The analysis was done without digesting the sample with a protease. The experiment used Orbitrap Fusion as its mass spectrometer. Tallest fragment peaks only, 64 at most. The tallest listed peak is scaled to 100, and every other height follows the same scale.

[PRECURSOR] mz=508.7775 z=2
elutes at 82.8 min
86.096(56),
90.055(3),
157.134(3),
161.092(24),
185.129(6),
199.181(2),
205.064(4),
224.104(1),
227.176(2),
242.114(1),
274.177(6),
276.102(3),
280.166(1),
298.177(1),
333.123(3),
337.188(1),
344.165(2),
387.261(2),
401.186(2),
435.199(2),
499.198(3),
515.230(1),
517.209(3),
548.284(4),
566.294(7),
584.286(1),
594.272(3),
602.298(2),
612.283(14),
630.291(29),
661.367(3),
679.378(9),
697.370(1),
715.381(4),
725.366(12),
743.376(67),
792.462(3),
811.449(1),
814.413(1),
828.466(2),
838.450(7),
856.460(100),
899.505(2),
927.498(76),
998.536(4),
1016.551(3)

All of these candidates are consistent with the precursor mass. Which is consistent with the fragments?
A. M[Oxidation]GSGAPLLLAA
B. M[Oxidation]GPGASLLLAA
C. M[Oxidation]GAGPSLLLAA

C, M[Oxidation]GAGPSLLLAA. Matched b and y ions: 10 for A, 10 for B and 12 for C.

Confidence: 99%
Fragment annotation:
* 856.46 = b9
* 927.50 = b10
* 743.38 = b8
* 86.10 = L/I immonium
* 630.29 = b7
* 161.09 = y2
* 612.28 = b7-H2O
* 725.37 = b8-H2O
* 679.38 = b8-CH4SO
* 838.45 = b9-H2O
* 566.29 = b7-CH4SO
* 185.13 = int(LA)
* 274.18 = y3
* 715.38 = a8
* 205.06 = b2
* 276.10 = b3
* 792.46 = b9-CH4SO
* 333.12 = b4
* 499.20 = b6-H2O
* 157.13 = int(LA-CO)
* 517.21 = b6
* 90.06 = y1
* 1016.55 = p
* 387.26 = y4
* 602.30 = a7
* 899.51 = a10
* 227.18 = int(LL)
* 828.47 = a9
* 199.18 = int(LL-CO)
* 224.10 = int(GPS-H2O)
* 280.17 = int(PSL-H2O)
* 298.18 = int(PSL)
* 242.11 = int(GPS)